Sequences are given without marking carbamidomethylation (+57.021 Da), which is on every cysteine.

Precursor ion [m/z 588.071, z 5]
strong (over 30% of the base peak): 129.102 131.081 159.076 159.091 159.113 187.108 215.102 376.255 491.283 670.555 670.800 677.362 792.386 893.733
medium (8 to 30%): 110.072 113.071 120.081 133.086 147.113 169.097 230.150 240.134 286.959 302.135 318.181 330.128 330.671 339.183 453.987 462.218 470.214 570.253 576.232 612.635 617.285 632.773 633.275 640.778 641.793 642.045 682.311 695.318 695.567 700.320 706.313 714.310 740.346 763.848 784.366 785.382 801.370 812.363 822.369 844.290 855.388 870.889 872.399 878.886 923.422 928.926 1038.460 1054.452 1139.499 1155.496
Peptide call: ASVDVDMHM(ox)DLHGLFITDMDWDTKK - 50%; else ASVDVDM(ox)HMDLHGLFITDMDWDTKK - 45%
The doubt is over which residue is modified.
Protein match: Beta,beta-carotene 15,15'-dioxygenase (BCO1, Q9HAY6) | Position in protein: 503-527 | Precursor neutral mass: 2935.319 Da
Peak assignments, taking the likeliest candidate: {"110.072": "Imm-H", "120.081": "Imm-F", "129.102": "y1-H2O", "131.081": "a2", "147.113": "y1", "159.076": "b2", "159.091": "Imm-W", "159.113": "int. SV-CO", "169.097": "int. SV-H2O", "187.108": "int. SV", "215.102": "int. VD", "230.150": "a3", "240.134": "b3-H2O", "302.135": "int. SVD", "318.181": "int. GLF", "330.128": "int. DVD", "330.671": "y5-NH3^2+", "339.183": "y5^2+", "376.255": "y3", "462.218": "y7^2+", "491.283": "y4", "570.253": "y9^2+", "677.362": "y5", "740.346": "y18^3+", "785.382": "y13^2+", "792.386": "y6", "822.369": "y20^3+", "855.388": "y21^3+", "893.733": "y22^3+", "923.422": "y7", "1038.460": "y8", "1139.499": "y9"}

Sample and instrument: Derived from Homo sapiens. Cleavage enzyme: trypsin. Acquired with HCD fragmentation.